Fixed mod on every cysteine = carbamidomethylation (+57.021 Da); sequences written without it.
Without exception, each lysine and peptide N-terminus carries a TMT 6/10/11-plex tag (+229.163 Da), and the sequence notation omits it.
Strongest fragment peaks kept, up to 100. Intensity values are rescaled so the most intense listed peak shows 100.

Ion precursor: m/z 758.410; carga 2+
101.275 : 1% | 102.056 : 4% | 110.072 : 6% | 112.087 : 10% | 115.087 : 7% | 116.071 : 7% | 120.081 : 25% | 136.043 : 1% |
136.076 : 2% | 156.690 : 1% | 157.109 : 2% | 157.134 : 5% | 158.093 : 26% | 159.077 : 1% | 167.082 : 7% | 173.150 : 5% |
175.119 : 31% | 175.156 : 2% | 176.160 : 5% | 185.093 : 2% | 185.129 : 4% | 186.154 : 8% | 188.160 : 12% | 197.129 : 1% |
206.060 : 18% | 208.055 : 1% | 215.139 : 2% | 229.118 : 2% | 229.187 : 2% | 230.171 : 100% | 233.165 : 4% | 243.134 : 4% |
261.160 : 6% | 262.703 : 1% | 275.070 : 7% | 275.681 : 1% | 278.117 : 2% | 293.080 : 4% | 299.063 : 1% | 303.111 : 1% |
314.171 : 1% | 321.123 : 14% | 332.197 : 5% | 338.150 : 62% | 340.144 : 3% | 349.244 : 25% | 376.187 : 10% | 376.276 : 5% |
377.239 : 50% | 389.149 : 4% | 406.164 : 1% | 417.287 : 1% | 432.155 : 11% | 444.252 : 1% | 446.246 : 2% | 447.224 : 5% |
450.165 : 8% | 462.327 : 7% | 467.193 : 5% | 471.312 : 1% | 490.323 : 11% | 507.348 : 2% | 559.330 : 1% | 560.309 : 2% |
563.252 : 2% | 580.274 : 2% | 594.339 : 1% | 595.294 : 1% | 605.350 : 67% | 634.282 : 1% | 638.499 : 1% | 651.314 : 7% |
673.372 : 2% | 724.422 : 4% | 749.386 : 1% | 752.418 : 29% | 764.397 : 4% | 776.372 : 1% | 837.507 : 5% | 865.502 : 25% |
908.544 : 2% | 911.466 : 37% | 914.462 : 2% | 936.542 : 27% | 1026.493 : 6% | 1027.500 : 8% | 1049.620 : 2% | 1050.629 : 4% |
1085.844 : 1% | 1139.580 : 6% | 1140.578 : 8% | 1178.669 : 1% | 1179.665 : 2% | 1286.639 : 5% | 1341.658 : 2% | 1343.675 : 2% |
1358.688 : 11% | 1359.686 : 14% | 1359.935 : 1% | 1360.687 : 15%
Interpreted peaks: y(1) = 175.119; y(2) = 338.150; y(3) = 467.193; y(4) = 580.274; y(5) = 651.314; y(6) = 764.397; y(7) = 911.466; y(8) = 1026.493; y(9) = 1139.580; b(1) = 377.239; b(2) = 490.323; b(3) = 605.350; b(4) = 752.418; b(5) = 865.502; b(6) = 936.542; b(7) = 1049.620; b(8) = 1178.669; y(1)-H2O = 157.109; y(1)-NH3 = 158.093; y(2)-NH3 = 321.123; y(3)-NH3 = 450.165; y(4)-NH3 = 563.252; y(5)-NH3 = 634.282; a(1) = 349.244; a(2) = 462.327; a(4) = 724.422; a(5) = 837.507; a(6) = 908.544; int. LA-CO = 157.134; int. LA = 185.129; int. IE-CO = 215.139; int. ID = 229.118; int. FL-CO = 233.165; int. IE = 243.134; int. FL = 261.160; int. EM[Dioxidation]-H2O = 275.070; int. EM[Dioxidation] = 293.080; int. AIE = 314.171; int. FLA = 332.197; int. IDF = 376.187; int. IEM[Dioxidation] = 406.164; int. DFLA = 447.224; E immonium = 102.056; R-NH3 immonium = 112.087; F immonium = 120.081; cleaved tag = 230.171; y(9) 13C = 1140.578
Proposed sequence: FIDFLAIEM[Dioxidation]R
Estimated confidence: fairly high, 90%
Bond coverage: 9 of 9
Protein match: Laminin subunit alpha-2 (Lama2, Q60675)
Precursor neutral mass: 1514.805 Da
Order not fixed by the main ion series: none

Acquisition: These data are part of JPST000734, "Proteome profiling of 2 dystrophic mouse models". organism=Mus musculus. Conditions of this sample: strain: C57BL/6 background; material: tibialis anterior muscle; health: mixed: healthy and Duchenne muscular dystrophy models; time: 16 weeks of age; multiplexed genotypes: wild type, mdx, mdx52 (3 mice each); fraction: IEF fraction 35. Digest: trypsin. The instrument was Q Exactive, and the fragmentation method was HCD.